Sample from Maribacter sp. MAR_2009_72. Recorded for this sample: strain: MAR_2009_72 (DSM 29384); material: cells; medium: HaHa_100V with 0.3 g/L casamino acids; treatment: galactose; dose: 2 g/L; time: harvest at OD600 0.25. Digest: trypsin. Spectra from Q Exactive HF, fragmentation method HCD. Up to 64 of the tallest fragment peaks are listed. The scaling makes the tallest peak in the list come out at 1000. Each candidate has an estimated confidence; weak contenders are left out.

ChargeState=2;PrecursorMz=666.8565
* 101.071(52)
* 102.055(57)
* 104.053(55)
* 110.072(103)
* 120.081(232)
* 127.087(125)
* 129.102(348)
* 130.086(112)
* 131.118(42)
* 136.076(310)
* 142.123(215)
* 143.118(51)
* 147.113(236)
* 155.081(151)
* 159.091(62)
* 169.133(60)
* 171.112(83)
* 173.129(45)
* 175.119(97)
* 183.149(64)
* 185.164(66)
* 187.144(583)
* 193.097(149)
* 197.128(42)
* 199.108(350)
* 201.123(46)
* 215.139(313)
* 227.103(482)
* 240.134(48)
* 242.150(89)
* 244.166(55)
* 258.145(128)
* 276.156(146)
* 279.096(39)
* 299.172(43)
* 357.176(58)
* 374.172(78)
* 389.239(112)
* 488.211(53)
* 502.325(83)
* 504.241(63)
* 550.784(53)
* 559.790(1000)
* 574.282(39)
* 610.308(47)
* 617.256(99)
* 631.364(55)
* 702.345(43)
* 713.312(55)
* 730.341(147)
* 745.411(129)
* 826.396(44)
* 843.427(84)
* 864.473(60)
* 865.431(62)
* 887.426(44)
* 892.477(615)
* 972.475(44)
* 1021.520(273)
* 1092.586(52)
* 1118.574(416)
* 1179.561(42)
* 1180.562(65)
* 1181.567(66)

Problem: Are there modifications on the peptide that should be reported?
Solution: No modification to report.

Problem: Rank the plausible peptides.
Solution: ITPEFNELIEK, 99%

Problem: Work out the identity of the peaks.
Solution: y1 +K 147.113; y2 +E 276.156; y3 +I 389.239; y4 +L 502.325; y5 +E 631.364; y6 +N 745.411; y7 +F 892.477; y8 +E 1021.520; y9 +P 1118.574; y9++ 559.790; y10++ +T 610.308; b2 +IT 215.139; b6 702.345; y1-H2O 129.102; y1-NH3 130.086; y2-H2O 258.145; y9-H2O++ 550.784; b2-H2O 197.128; a2 187.144; int TP-CO 171.112; int TP 199.108; int PE 227.103; int NEL 357.176; int PEF 374.172; int PEFN 488.211; int PEFNE 617.256; int PEFNEL 730.341; imm E 102.055; imm F 120.081